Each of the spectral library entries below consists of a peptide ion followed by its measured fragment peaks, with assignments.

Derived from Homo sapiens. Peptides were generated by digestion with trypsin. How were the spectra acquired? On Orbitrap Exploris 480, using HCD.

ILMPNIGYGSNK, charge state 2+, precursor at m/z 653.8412
227.174|100 (b2)
199.179|96 (a2)
949.468|95 (y9)
625.290|45 (y6)
475.238|30 (y9++)
212.102|27 (int PN)
738.374|24 (y7)
1080.509|23 (y10)
852.416|22 (y8)
129.102|20 (y1-H2O)
405.207|17 (y4)
568.268|13 (y5)
325.185|11 (int PNI)
932.446|10 (y9-NH3)
120.080|10
175.118|9
982.429|8
200.138|7 (int NI-CO)
147.112|7 (y1)
136.075|7 (imm(Y))
933.615|6
931.462|6 (y9-H2O)
540.757|6 (y10++)
343.141|5 (int MPN)
261.155|5 (y2)
110.071|5
228.134|5 (int NI)
130.086|5 (y1-NH3)
226.154|5
467.297|5
217.135|5
1193.612|4
466.724|4 (y9-NH3++)
226.119|4
187.143|4
835.394|4 (y8-NH3)
169.132|4
804.362|4
382.210|4 (int PNIG)
545.266|4 (int PNIGY)
Conf.: very strong

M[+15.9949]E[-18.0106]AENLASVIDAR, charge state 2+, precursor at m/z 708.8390
246.155|100 (y2)
1171.522|51 (b11)
129.102|37
175.118|25 (y1)
120.080|24
136.075|23
147.112|22
731.403|21 (y7)
613.328|19
1158.611|17 (y11)
110.071|16
231.077|14 (a2)
231.044|13
259.074|13 (b2)
660.365|13 (y6)
958.527|13 (y9)
130.085|13
449.196|12
302.076|12
545.161|11
173.128|10
1159.597|10
943.414|8 (b9)
201.122|8
315.131|7 (int AEN)
203.046|7
431.114|7
1018.493|7
658.245|7
244.165|6
158.092|6 (y1-NH3)
448.194|6
187.143|6
699.831|6 (parent-H2O++)
1087.563|6 (y10)
844.488|6 (y8)
335.155|6
159.111|5
155.081|5
757.313|5 (b7)
Conf.: strong